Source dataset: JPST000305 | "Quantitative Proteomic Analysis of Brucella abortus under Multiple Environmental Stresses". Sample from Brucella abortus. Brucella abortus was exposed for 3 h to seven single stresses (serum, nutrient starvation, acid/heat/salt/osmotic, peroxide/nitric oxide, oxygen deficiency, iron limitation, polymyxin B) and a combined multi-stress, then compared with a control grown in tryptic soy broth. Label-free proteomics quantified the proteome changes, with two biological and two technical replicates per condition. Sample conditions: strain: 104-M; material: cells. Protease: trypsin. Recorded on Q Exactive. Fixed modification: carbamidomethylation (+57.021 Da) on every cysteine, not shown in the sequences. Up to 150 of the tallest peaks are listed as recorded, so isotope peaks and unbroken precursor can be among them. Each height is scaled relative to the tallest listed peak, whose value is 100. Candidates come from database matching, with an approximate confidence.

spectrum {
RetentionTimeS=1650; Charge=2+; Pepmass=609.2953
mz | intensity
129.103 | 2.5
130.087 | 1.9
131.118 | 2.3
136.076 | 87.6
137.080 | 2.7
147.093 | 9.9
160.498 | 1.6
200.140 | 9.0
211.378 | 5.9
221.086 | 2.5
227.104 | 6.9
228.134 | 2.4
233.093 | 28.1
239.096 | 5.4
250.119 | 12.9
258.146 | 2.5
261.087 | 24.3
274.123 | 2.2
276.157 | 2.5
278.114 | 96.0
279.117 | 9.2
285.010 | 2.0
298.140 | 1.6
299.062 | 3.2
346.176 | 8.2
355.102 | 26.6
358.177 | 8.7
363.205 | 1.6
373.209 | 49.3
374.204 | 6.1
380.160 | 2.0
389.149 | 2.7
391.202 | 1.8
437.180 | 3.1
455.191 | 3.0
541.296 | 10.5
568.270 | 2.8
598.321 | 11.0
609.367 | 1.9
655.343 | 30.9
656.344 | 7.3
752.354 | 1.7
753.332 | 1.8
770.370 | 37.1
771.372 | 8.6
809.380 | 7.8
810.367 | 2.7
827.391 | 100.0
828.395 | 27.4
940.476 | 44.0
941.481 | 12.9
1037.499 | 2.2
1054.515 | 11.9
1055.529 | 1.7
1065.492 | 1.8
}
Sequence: YNIGN[Deamidated]GGPAPEK
Estimated confidence: 99%
Next best: n/a
Modified residues: deamidation on N5
Molecular formula: C53H80N14O19
Monoisotopic mass: 1216.5724 Da
Error: +3.0 ppm
Explained intensity: 83%
Cleavages seen: 9 of 11
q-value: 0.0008
Protein: phosphoglucomutase (alpha-D-glucose-1,6-bisphosphate-dependent) (pgm, Q57FV8)
Protein positions: 127-138
Peak labels: 827.391 y9 | 278.114 b2 | 136.076 imm(Y) | 373.209 y3 | 940.476 y10 | 770.370 y8 | 655.343 y7 | 828.395 y9 13C | 261.087 b2-NH3 | 941.481 y10 13C | 250.119 a2 | 1054.515 y11 | 598.321 y6 | 541.296 y5 | 279.117 b2 13C | 200.140 int(NI-CO) | 771.372 y8 13C | 809.380 y9-H2O | 656.344 y7 13C | 227.104 int(PE) | 137.080 imm(Y) 13C | 810.367 y9-NH3 | 258.146 y2-H2O | 129.103 y1-H2O | 276.157 y2 | 228.134 int(NI) | 1037.499 y11-NH3 | 130.087 y1-NH3 | 391.202 b3 | 752.354 y8-H2O | 298.140 int(APE) | 363.205 a3